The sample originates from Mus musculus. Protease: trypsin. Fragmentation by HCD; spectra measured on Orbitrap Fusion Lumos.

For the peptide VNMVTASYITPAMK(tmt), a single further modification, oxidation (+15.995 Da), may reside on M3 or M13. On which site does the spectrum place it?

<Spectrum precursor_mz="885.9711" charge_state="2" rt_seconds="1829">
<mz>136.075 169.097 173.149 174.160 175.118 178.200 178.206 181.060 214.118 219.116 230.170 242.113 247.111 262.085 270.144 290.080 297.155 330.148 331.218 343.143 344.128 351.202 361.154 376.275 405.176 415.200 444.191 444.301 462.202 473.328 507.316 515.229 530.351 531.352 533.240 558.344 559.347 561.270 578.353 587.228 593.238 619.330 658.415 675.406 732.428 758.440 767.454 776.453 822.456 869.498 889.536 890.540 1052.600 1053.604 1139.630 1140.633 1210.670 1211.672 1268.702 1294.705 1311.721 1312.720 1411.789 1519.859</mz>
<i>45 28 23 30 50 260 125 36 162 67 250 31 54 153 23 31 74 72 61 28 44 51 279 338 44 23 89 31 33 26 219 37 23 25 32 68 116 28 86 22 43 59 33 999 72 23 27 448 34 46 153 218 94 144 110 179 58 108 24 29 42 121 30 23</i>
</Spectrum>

The site is M3, that is, VNM(ox)VTASYITPAMK(tmt). b3 at 361.154, y4 at 675.406 and y5 at 776.453 can be explained by M3 but not by M13.

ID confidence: high
What each peak is: 136.08 [imm Y]; 169.10 [int(PA)]; 214.12 [b2]; 219.12 [int(M(ox)V-28)]; 230.17 [cleaved tag]; 247.11 [int(M(ox)V)]; 262.09 [int(NM(ox))]; 270.14 [int(TPA)]; 297.16 [b3-64]; 343.14 [b3-18]; 344.13 [b3-17]; 361.15 [b3]; 376.28 [y1]; 462.20 [int(NM(ox)VT)]; 507.32 [y2]; 561.27 [b5]; 578.35 [y3]; 675.41 [y4]; 758.44 [y5-18]; 776.45 [y5]; 889.54 [y6]; 1052.60 [y7]; 1139.63 [y8]; 1210.67 [y9]; 1311.72 [y10]